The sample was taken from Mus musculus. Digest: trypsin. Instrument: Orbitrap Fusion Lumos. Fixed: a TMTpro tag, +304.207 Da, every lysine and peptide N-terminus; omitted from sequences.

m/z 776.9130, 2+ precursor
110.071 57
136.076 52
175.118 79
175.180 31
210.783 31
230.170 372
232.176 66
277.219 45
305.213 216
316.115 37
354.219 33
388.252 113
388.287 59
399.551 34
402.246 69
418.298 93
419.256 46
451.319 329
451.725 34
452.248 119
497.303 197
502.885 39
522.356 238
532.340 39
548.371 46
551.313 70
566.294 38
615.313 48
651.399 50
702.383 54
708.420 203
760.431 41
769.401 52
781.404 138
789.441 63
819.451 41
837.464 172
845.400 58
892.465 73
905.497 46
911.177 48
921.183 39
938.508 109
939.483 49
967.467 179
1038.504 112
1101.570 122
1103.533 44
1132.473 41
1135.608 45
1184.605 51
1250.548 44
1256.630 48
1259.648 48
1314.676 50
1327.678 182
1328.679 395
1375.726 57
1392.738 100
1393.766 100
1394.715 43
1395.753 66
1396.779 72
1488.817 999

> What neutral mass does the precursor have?
The value is 1551.811 Da, the product of (m/z − 1.00728) and 2.

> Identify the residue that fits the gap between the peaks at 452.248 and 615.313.
Subtraction gives 163.065, which matches the residue mass of tyrosine (Y) (163.063).

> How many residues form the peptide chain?
The peptide has 8 residues.

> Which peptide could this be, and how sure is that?
M[Oxidation]YTEGEAK (prob. 0.99)

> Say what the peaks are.
imm Y (136.076), whole tag (305.213), internal EGE (316.115), y1 (451.319), b1 (452.248), y2 (522.356), b2-64 (551.313), b2 (615.313), y3 (651.399), y4 (708.420), b4-64 (781.404), y5-18 (819.451), y5 (837.464), b4 (845.400), y6 (938.508), b6-64 (967.467), b7-64 (1038.504), y7 (1101.570)

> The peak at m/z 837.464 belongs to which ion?
m/z 837.464 is y5: the last 5 residues (EGEAK), charge 1+.

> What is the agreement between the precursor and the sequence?
Expected m/z 776.9123; deviation +0.9 ppm.

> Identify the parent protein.
Acylphosphatase-2 (Acyp2, P56375), residues 32 to 39.

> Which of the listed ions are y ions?
y1, y2, y3, y4, y5, y6 and y7.